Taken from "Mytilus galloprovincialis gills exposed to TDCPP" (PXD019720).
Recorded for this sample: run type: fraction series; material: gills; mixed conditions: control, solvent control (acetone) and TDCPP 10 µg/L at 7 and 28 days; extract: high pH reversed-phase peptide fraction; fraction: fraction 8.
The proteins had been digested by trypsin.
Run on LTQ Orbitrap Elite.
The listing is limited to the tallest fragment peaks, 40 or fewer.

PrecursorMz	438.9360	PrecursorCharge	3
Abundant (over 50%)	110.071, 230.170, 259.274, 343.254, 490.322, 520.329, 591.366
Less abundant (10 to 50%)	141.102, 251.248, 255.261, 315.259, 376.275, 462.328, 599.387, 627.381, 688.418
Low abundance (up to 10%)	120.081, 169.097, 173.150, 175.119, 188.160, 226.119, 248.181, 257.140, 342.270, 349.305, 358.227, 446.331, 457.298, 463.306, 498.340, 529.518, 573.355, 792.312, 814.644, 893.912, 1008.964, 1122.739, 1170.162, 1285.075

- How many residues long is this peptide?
  The peptide has 8 residues.

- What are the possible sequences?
  [TMT6plex]-IFHPAGSK[TMT6plex]
Certainty: very high

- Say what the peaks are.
  376.275 -> y1, 463.306 -> y2, 520.329 -> y3, 591.366 -> y4, 688.418 -> y5, 343.254 -> b1, 490.322 -> b2, 627.381 -> b3, 573.355 -> y4-H2O, 315.259 -> a1, 462.328 -> a2, 599.387 -> a3, 141.102 -> int(PA-CO), 169.097 -> int(PA), 226.119 -> int(PAG), 110.071 -> imm(H), 120.081 -> imm(F), 230.170 -> intact tag

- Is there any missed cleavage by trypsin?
  Zero missed sites.

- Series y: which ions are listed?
  y1, y2, y3, y4 and y5.

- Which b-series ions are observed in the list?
  b1, b2 and b3.

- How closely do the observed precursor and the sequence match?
  The m/z should be 438.9360 in theory, so the error is 0.0 ppm.